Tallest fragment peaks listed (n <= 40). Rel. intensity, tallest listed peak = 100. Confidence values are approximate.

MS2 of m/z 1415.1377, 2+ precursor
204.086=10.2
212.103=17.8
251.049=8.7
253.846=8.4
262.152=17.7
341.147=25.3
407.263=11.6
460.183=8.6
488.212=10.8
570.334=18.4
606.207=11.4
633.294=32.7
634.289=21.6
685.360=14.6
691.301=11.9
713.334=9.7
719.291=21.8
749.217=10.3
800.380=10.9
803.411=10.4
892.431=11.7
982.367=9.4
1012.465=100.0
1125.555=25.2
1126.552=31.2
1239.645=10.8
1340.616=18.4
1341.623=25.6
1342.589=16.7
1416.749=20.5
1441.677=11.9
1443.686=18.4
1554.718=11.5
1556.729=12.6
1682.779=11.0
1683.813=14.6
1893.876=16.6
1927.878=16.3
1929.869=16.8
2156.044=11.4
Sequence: AYTPNEFNYDDNFLLPDDDYLFK (90%)
PTMs: none | Elemental formula: C132H177N27O43 | Precursor mass error: +4.1 ppm | Intensity explained: 38% | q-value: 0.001 | Measured neutral mass: 2828.261 Da
Marked peaks:
204.086=10.2 ?
212.103=17.8 ?
251.049=8.7 ?
253.846=8.4 ?
262.152=17.7 ?
341.147=25.3 internal-PNE
407.263=11.6 y3+
460.183=8.6 ?
488.212=10.8 ?
570.334=18.4 y4+
606.207=11.4 internal-PDDDY
633.294=32.7 ?
634.289=21.6 ?
685.360=14.6 y5+
691.301=11.9 ?
713.334=9.7 ?
719.291=21.8 internal-PDDDYL
749.217=10.3 ?
800.380=10.9 y6+
803.411=10.4 ?
892.431=11.7 ?
982.367=9.4 ?
1012.465=100.0 y8+
1125.555=25.2 y9+
1126.552=31.2 y9+ 13C
1239.645=10.8 ?
1340.616=18.4 ?
1341.623=25.6 ?
1342.589=16.7 ?
1416.749=20.5 ?
1441.677=11.9 ?
1443.686=18.4 ?
1554.718=11.5 ?
1556.729=12.6 ?
1682.779=11.0 ?
1683.813=14.6 ?
1893.876=16.6 ?
1927.878=16.3 ?
1929.869=16.8 ?
2156.044=11.4 ?

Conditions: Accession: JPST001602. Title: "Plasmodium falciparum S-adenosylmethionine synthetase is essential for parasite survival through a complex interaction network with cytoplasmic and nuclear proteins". Recorded for this sample: organism: Plasmodium falciparum; strain: NF54; extract: streptavidin pull-down of biotinylated proteins; method: nanoLC-MS/MS Orbitrap Exploris 480 DDA positive mode. Enzymatic digestion was performed using trypsin. The fragmentation method was HCD.